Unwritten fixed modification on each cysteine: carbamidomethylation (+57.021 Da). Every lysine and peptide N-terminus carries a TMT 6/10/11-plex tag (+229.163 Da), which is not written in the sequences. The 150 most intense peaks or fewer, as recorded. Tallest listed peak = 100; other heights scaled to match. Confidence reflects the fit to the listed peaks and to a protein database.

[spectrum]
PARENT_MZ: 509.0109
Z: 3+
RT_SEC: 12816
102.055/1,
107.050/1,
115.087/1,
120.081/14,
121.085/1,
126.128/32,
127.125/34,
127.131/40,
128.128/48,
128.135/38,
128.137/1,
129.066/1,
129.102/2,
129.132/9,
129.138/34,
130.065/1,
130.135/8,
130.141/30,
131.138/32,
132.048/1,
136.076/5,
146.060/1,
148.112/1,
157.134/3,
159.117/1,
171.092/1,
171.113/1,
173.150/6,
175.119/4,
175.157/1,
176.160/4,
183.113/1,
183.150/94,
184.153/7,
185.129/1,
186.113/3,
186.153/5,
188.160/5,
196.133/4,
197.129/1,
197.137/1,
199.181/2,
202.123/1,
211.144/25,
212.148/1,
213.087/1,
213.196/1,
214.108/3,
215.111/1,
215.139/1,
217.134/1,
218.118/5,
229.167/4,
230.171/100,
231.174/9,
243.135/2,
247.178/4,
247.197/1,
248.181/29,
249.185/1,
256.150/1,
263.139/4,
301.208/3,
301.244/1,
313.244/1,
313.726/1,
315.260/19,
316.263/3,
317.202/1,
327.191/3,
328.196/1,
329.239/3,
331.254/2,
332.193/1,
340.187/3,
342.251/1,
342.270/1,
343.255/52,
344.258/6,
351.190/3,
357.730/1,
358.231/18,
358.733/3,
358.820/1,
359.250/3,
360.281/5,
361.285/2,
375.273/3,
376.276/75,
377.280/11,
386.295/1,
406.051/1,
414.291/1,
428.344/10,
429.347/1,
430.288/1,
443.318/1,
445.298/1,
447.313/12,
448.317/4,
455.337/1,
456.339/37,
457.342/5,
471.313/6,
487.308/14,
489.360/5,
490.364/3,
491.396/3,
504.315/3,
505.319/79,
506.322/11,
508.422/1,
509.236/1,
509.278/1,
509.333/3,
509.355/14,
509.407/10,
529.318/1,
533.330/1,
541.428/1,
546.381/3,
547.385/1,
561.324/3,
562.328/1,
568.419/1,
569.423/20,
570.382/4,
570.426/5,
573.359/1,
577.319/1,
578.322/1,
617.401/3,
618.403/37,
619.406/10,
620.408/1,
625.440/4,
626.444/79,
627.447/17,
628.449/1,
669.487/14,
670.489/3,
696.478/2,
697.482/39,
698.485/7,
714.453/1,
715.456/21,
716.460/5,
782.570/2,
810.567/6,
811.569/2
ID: LILGALPLEK, probability 99%
Molecular formula: C67[13C]8H131N13[15N]2O17
Monoisotopic mass: 1524.0056 Da
Precursor mass error: +3.4 ppm
Backbone bonds with an ion: 9 of 9
Precursor neutral mass: 1524.011 Da
Order not shown by the fragments: none
Fragment annotation: 376.276 -> y1+ | 505.319 -> y2+ | 618.403 -> y3+ | 715.456 -> y4+ | 358.231 -> y4++ | 343.255 -> b1+ | 456.339 -> b2+ | 569.423 -> b3+ | 626.444 -> b4+ | 697.482 -> b5+ | 810.567 -> b6+ | 359.250 -> y1-NH3+ | 487.308 -> y2-H2O+ | 315.260 -> a1+ | 428.344 -> a2+ | 541.428 -> a3+ | 669.487 -> a5+ | 782.570 -> a6+ | 129.066 -> GA internal | 157.134 -> AL-CO internal | 171.113 -> LG internal | 183.150 -> LP-CO internal | 185.129 -> AL internal | 211.144 -> LP internal | 215.139 -> LE-CO internal | 243.135 -> LE internal | 340.187 -> PLE internal | 102.055 -> E immonium | 230.171 -> whole tag | 126.128 -> tag reporter | 127.125 -> tag reporter | 127.131 -> tag reporter | 128.128 -> tag reporter | 128.135 -> tag reporter | 128.137 -> tag reporter | 129.132 -> tag reporter | 129.138 -> tag reporter | 130.135 -> tag reporter | 130.141 -> tag reporter | 131.138 -> tag reporter | 184.153 -> LP-CO internal isotope | 212.148 -> LP internal isotope | 231.174 -> whole tag isotope | 316.263 -> a1+ isotope | 344.258 -> b1+ isotope | 358.733 -> y4++ isotope | 377.280 -> y1+ isotope | 429.347 -> a2+ isotope | 457.342 -> b2+ isotope | 506.322 -> y2+ isotope | 570.426 -> b3+ isotope | 619.406 -> y3+ isotope | 620.408 -> y3+ 2nd isotope | 627.447 -> b4+ isotope | 628.449 -> b4+ 2nd isotope | 670.489 -> a5+ isotope | 698.485 -> b5+ isotope | 716.460 -> y4+ isotope | 811.569 -> b6+ isotope

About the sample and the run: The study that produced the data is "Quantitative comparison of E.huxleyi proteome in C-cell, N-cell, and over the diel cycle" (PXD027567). The sample was obtained from Emiliania huxleyi. Digest: trypsin. Mass spectrometer Q Exactive HF, fragmentation HCD.